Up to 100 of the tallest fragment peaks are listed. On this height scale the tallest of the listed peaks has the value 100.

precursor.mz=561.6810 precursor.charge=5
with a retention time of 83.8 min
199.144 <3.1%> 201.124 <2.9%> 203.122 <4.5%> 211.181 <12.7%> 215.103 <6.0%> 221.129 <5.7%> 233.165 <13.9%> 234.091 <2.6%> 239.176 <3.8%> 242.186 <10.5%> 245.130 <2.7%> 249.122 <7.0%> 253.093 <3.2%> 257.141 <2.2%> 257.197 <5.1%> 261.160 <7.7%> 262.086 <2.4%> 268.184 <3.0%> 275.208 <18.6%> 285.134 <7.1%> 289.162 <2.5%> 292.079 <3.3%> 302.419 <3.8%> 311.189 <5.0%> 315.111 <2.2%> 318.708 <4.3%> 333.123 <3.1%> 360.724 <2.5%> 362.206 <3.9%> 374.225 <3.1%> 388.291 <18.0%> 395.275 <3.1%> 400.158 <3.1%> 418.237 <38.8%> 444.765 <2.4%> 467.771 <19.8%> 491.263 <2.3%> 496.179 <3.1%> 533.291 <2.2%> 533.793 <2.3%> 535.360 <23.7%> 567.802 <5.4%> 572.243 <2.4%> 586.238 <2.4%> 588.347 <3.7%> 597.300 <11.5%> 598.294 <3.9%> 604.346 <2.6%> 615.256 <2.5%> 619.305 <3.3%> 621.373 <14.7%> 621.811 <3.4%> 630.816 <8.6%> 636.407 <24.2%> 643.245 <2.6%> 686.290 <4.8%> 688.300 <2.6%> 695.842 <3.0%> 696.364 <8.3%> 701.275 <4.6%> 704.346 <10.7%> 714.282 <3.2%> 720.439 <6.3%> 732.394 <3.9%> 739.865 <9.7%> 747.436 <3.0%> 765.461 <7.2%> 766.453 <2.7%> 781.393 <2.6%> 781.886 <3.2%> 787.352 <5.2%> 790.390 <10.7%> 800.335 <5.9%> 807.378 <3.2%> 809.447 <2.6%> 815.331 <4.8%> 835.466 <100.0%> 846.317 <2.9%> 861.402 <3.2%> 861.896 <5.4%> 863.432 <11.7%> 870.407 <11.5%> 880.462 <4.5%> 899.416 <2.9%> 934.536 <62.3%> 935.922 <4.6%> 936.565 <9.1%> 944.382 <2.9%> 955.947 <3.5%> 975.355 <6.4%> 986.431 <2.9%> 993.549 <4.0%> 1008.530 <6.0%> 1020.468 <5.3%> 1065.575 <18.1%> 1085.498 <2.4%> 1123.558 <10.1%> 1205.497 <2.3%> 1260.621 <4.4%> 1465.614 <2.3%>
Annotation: y2 +KK = 275.208, y3 +L = 388.291, y4 +F = 535.360, y4(2+) = 268.184, y5 +T = 636.407, y5(2+) = 318.708, y8 +NEE = 1008.530, y9 +D = 1123.558, y10 +H = 1260.621, y10(2+) = 630.816, y11(2+) +F = 704.346, y12(2+) +A = 739.865, y13(2+) +T = 790.390, y14(2+) +C(cam) = 870.407, y15(2+) +M = 935.922, b2 +(+26)-LV = 239.176, b3 +R = 395.275, b5 +PE = 621.373, b5(2+) = 311.189, b6 +V = 720.439, b6(2+) = 360.724, b7 +D = 835.466, b7(2+) = 418.237, b8 +V = 934.536, b8(2+) = 467.771, b9 +M = 1065.575, b9(2+) = 533.291, b16(2+) = 955.947, b17(2+) +E = 1020.468, y2-18 = 257.197, y6-18 = 747.436, y6-18(2+) = 374.225, y10-18(2+) = 621.811, y11-17(2+) = 695.842, y13-18(2+) = 781.393, y14-18(2+) = 861.402, y14-17(2+) = 861.896, b5-17 = 604.346, a2 = 211.181, internal VD = 215.103, internal TF-28 = 221.129, internal FL-28 = 233.165, internal C(cam)T-28 = 234.091, internal LK = 242.186, internal TF = 249.122, internal HD = 253.093, internal FH-28 = 257.141, internal FL = 261.160, internal C(cam)T = 262.086, internal FH = 285.134, internal MC(cam) = 292.079, internal C(cam)TA-18 = 315.111, internal C(cam)TA = 333.123, internal TFL = 362.206, internal HDNE = 496.179, b9(2+) 13C = 533.793
Candidate: (+26)-LVRPEVDVMC(cam)TAFHDNEETFLKK (prob. 85%)
Modifications: an acetaldehyde adduct on the N-terminus and carbamidomethylation on C10; Calculated mass: 2803.3673 Da; Error: +0.5 ppm; Explained intensity: 76%; Bonds covered: 19 of 22; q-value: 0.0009; Taxon: Homo sapiens

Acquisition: The biological material was derived from Homo sapiens. Conditions of this sample: material: wound fluid; clinical group: fingertip amputation wound; treatment: silicone finger cap. Digestion enzyme: trypsin. Instrument used: Q Exactive HF.